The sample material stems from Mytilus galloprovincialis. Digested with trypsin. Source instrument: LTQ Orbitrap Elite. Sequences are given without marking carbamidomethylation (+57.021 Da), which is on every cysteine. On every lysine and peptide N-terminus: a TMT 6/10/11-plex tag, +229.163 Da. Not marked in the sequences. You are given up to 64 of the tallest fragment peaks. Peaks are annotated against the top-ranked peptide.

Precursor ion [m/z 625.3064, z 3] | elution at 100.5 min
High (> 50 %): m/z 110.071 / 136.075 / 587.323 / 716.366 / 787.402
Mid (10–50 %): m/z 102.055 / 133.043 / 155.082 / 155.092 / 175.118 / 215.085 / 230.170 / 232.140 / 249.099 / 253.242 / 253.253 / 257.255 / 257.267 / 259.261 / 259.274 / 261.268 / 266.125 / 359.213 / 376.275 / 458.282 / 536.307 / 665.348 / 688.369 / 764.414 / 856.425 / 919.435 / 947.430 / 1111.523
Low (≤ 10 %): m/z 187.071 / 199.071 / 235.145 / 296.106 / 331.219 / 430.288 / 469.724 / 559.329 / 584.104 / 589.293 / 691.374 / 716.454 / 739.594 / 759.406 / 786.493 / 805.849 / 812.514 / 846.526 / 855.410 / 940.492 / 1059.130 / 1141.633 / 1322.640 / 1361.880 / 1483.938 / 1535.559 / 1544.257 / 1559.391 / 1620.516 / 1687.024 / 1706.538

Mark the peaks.
376.275 y1 +K | 536.307 y2 +C | 665.348 y3 +E | 764.414 y4 +V | 359.213 b1 +E | 458.282 b2 +V | 587.323 b3 +E | 716.366 b4 +E | 787.402 b5 +A | 947.430 b6 +C | 331.219 a1 | 430.288 a2 | 559.329 a3 | 688.369 a4 | 759.406 a5 | 919.435 a6 | 102.055 immonium E | 133.043 immonium C(cam) | 136.075 immonium Y | 230.170 tag ion

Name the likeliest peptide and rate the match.
EVEEACYVECK
Posterior probability: 99%

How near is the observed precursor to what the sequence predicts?
Calculation gives m/z 625.3074, hence an error of -1.6 ppm.

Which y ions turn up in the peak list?
y1, y2, y3 and y4.

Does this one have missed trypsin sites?
It has none.